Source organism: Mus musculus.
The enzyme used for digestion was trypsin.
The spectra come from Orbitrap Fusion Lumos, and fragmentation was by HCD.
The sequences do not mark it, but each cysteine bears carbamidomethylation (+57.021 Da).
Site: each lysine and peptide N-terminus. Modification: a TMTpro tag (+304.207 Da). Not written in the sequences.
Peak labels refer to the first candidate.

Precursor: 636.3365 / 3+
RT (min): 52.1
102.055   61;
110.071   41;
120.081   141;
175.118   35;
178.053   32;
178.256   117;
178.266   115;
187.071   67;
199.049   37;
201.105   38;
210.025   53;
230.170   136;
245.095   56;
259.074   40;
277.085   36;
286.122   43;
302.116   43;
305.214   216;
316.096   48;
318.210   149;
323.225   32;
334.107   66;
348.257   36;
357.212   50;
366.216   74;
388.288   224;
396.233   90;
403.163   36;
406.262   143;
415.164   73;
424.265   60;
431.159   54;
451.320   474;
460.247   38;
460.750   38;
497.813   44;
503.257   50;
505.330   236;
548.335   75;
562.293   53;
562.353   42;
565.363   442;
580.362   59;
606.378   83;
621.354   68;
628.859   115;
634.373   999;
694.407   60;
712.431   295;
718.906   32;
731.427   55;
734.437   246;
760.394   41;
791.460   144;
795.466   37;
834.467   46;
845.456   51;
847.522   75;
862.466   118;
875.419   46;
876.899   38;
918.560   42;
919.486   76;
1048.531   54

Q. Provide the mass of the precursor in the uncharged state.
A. It is 1905.988 Da, since (m/z − 1.00728) × 3 gives that value.

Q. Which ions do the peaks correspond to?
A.
- 634.373: b3
- 451.320: y1
- 565.363: y2
- 712.431: y3
- 505.330: b2
- 305.214: tag ion
- 406.262: b1
- 120.081: F immonium
- 862.466: b5
- 606.378: a3
- 919.486: b6
- 548.335: y2-NH3
- 415.164: internal EPMG
- 187.071: internal GE
- 334.107: internal GEM[+15.9949]
- 102.055: E immonium
- 731.427: b4
- 1048.531: b7
- 316.096: internal GEM[+15.9949]-H2O
- 834.467: a5
- 286.122: internal PMG
- 259.074: internal EM[+15.9949]-H2O
- 795.466: y4-CH4SO
- 277.085: internal EM[+15.9949]

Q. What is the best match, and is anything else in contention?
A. TVEPMGEM[+15.9949]FNK
Confidence: near certain, 99%

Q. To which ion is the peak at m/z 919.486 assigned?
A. The annotation at m/z 919.486 is b6, which stands for the first 6 residues (TVEPMG), charge 1+.

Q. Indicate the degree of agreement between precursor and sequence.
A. The m/z calculates to 636.3348, so the error is +2.7 ppm.